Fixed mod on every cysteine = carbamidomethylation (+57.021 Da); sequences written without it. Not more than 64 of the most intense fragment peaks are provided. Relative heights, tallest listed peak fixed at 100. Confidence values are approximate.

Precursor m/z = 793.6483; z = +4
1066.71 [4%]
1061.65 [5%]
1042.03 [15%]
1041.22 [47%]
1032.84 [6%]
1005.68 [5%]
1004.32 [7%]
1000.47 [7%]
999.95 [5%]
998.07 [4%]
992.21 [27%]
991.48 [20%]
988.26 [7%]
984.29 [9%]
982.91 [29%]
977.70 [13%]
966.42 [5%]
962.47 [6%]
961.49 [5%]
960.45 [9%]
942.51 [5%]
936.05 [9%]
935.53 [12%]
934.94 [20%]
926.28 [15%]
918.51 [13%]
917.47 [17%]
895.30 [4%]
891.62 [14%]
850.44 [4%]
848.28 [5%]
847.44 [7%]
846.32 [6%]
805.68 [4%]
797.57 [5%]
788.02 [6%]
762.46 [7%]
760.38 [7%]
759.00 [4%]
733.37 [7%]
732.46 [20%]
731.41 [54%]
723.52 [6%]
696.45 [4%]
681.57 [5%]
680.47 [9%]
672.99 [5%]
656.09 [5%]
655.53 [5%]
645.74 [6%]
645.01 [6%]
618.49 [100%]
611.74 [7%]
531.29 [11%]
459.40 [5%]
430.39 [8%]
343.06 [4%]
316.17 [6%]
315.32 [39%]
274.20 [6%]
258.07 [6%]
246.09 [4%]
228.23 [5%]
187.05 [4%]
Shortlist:
1. SSTFLSHSLSNQAGVHQSLVSSWLSTDPAK | 99%
PTMs: none
Elemental formula: C138H215N39O47
Calculated monoisotopic mass: 3170.5633 Da
Precursor mass error: +0.3 ppm
Matched intensity: 58%
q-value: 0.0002
Source protein: Nucleoporin Nup43 (Nup43, P59235)
Position in protein: 308-337
Species: Mus musculus
Order taken from the database: S1-H7, S10-V15, H16-Q17, P28-K30
Assigned peaks:
ion	m/z
y3	315.32
y4	430.39
y5	531.29
y6	618.49
y7	731.41
y8	917.47
b7	760.38
b8	847.44
b9	960.45
b15(2+)	759.00
b17(2+)	891.62
b18(2+)	934.94
b19(2+)	991.48
b20(2+)	1041.22
b18-H2O(2+) or b18-NH3(2+)	926.28
b19-H2O(2+) or b19-NH3(2+)	982.91
y7 13C	732.46
b8 13C	848.28
b9 13C	961.49

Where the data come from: Sample from Mus musculus. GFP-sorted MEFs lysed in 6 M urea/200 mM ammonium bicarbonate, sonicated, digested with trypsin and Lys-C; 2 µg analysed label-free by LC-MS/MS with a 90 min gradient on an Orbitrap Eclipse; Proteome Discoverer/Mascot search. Sample conditions: material: oncogene-expressing (E1A, HRas G12V) mouse embryonic fibroblasts; genotype: control shRNA (Renilla); medium: DMEM with 10% FBS. Protein cleavage by trypsin. Precursors were fragmented using HCD; instrument: Orbitrap Eclipse. The fragment scans are low resolution (about ±0.5 m/z).